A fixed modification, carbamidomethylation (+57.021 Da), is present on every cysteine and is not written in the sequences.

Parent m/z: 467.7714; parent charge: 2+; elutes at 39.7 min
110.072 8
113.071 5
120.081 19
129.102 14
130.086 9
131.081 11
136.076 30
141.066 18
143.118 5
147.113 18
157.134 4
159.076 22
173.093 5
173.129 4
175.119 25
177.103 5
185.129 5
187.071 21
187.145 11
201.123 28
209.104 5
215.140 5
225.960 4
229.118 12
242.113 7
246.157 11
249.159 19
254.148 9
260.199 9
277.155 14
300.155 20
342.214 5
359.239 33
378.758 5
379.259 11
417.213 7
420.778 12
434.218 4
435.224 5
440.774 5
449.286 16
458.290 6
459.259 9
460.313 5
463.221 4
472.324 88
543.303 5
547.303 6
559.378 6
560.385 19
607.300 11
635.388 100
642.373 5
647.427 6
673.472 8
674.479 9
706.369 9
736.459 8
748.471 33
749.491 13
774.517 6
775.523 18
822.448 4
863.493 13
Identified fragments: y1 = 175.12, y2 = 246.16, y3 = 359.24, y4 = 472.32, y5 = 635.39, y6 = 748.47, y7 = 863.49, b2 = 187.07, b3 = 300.16, b4 = 463.22, y3-NH3 = 342.21, a2 = 159.08, a4 = 435.22, precursor-NH3++ = 459.26, int. LA-CO = 157.13, int. LA = 185.13, int. DL-CO = 201.12, int. DL = 229.12, int. LY-CO = 249.16, int. LY = 277.16, imm. Y = 136.08
Candidate: ADLYILAR 99%
Modified residues: none; Theoretical neutral mass: 933.5284 Da; Precursor error: -0.1 ppm; Share of listed intensity explained: 57%; Bonds covered: 7 of 7; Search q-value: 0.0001; Residues the ladder does not order: none

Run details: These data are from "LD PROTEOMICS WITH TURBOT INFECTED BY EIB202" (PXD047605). The sample derives from Scophthalmus maximus. Recorded for this sample: material: liver lipid droplets; time: 48 hours post-injection; treatment: PBS injection (control). Digestion was done with trypsin. Recorded with HCD fragmentation (instrument: Q Exactive HF).